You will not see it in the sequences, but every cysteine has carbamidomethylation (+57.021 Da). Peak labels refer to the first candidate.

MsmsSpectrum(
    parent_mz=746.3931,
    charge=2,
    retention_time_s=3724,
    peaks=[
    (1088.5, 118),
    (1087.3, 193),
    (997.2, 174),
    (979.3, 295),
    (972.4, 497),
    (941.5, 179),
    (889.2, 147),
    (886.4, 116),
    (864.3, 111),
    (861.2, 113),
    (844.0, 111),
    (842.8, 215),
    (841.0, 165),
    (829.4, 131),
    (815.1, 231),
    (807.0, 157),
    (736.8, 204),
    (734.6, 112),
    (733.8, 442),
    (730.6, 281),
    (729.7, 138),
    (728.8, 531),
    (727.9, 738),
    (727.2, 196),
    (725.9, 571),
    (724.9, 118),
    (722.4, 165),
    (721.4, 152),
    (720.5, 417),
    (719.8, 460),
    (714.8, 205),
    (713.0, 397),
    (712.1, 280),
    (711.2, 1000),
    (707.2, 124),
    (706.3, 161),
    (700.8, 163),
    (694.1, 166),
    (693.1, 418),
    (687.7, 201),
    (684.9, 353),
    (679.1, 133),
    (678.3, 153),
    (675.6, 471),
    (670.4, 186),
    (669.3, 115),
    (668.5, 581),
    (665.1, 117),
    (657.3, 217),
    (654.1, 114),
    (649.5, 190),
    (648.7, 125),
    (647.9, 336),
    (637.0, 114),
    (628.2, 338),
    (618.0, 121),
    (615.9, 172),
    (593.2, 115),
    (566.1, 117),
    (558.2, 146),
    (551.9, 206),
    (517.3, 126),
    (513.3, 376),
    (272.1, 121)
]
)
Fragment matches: {"272.1": "y2", "513.3": "y4", "628.2": "y5", "668.5": "y12^2", "864.3": "b9", "972.4": "y9", "979.3": "b10", "1087.3": "y10", "1088.5": "y10+i"}
Shortlist:
1. GVTFDSGSLDLKPR, 99%
Mods: none
Formula: C65H106N18O22
Bonds covered: 6 of 13
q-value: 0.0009
Order taken from the database: G1-V2, T3-F4, S6-L9, L11-K12, P13-R14

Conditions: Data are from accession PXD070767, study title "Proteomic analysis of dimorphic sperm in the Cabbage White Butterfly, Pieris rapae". The sample derives from Pieris rapae rapae. Recorded for this sample: health: wild-caught adult male. Protease used: trypsin. Acquired on Orbitrap Fusion Lumos with CID. The fragment scans are low resolution (about ±0.5 m/z).